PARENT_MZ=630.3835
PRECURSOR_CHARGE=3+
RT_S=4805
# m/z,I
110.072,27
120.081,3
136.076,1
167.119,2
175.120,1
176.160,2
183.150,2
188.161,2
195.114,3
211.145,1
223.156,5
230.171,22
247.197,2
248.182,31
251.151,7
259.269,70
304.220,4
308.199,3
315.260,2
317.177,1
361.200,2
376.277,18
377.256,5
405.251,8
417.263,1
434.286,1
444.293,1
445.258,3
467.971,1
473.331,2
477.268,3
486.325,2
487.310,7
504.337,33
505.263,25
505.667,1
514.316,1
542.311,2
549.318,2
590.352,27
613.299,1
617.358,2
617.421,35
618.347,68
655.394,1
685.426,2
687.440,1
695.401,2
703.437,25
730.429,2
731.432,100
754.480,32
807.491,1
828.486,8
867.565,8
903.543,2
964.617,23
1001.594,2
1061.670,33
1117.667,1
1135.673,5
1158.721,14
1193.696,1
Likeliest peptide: [TMT6plex]-GW[Dioxidation]LIPPPLHLQK[TMT6plex], 90%
Formula: C85[13C]8H147N19[15N]2O20
Calculated mass: 1888.1340 Da
Share of listed intensity explained: 79%
Cleavages seen: 10 of 11
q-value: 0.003
Protein's organism: Bacillus subtilis
Residues the ladder does not order: G1-W2
Interpreted peaks: 110.07 is H immonium | 167.12 is PP-CO internal | 183.15 is IP-CO internal | 195.11 is PP internal | 211.15 is IP internal | 223.16 is LH-CO internal | 230.17 is intact tag | 251.15 is LH internal | 308.20 is IPP internal | 376.28 is y1 | 405.25 is IPPP internal | 434.29 is y5++ | 445.26 is PPLH internal | 477.27 is a2 | 486.33 is y2-H2O | 487.31 is y2-NH3 | 504.34 is y2 | 505.26 is b2 | 542.31 is PPPLH internal | 590.35 is a3 | 617.42 is y3 | 618.35 is b3 | 655.39 is PPPLHL internal | 703.44 is a4 | 731.43 is b4 | 754.48 is y4 | 828.49 is b5 | 867.57 is y5 | 964.62 is y6 | 1061.67 is y7 | 1117.67 is b8-H2O | 1135.67 is b8 | 1158.72 is y8

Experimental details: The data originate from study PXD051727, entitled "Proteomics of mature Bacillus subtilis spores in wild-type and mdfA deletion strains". Sample source (organism): Bacillus subtilis PY79. Sample conditions: strain: PY79; material: mature spores; extract: high pH reversed-phase peptide fraction; fraction: 8. The protein sample was treated with trypsin for digestion. The experiment used Orbitrap Fusion as its mass spectrometer.